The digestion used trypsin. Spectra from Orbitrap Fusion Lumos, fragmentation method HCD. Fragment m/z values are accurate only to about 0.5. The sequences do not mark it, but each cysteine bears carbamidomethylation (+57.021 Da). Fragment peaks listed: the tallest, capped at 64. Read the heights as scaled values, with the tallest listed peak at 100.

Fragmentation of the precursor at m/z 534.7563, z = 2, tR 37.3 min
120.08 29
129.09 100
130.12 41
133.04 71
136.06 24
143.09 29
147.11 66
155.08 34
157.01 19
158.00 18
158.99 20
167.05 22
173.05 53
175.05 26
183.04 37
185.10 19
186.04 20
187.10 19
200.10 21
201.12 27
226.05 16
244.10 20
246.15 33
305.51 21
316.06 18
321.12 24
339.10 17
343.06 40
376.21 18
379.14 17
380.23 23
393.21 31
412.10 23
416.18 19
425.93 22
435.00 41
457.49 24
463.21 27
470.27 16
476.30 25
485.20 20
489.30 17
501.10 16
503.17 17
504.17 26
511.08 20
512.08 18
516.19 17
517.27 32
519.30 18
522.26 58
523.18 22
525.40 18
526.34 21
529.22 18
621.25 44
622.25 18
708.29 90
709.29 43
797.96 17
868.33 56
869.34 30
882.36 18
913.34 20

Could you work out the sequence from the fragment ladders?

For precursor m/z 534.7563 and charge 2+: neutral mass 1067.498 Da.

y series from the C-terminal end, starting value H2O + H+ (19.018):
y1 147.11: +128.09 = K/Q
y2 246.15: +99.04 = V
y3 393.21: +147.06 = F
y4 522.26: +129.05 = E
y5 621.25: +98.99 = V
y6 708.29: +87.04 = S
y7 868.33: +160.04 = C(+57.02)
From the last y ion to the intact peptide (MH+): 200.18 = possibly A + E, or L/I + S, or T + V

Together the steps give [gap 200.18]CSVEFV(K/Q), with each open stretch written as its mass.

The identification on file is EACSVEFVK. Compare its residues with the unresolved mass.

Gap 200.18 -> EA (200.080)
The whole peptide comes to 1067.496 Da, against 1067.498 measured.

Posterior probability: 99%
Peak annotations: y(1)-H2O at 129.09 | y(6) at 708.29 | y(1) at 147.11 | y(4) at 522.26 | y(7) at 868.33 | a(2) at 173.05 | y(5) at 621.25 | y(6) isotope at 709.29 | y(7) 2+ at 435.00 | b(3)-H2O at 343.06 | b(2)-H2O at 183.04 | y(2) at 246.15 | y(3) at 393.21 | y(7) isotope at 869.34 | Imm-F at 120.08 | b(2) at 201.12 | y(4) isotope at 523.18 | y(5) isotope at 622.25 | b(5)-H2O at 529.22 | y(3)-NH3 at 376.21 | y(8) 2+ at 470.27